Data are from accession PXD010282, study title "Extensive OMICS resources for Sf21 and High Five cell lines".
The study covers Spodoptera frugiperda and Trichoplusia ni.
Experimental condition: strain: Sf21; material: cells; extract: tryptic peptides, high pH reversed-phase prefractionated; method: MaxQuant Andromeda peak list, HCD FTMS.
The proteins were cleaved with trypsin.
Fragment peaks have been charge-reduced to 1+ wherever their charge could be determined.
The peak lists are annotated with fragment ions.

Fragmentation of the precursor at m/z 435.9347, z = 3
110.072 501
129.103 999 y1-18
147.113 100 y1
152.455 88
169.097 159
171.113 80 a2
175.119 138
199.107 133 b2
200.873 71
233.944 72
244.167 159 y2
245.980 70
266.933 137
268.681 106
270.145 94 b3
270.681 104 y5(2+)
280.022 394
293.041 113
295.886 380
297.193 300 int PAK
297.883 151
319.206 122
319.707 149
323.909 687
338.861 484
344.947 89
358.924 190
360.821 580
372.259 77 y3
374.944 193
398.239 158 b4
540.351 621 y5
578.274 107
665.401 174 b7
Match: TPAKPAVTPAKPK (confidence 0.99)
Chemical formula: C60H104N16O16; Mass error: +0.5 ppm; Explained intensity: 38%; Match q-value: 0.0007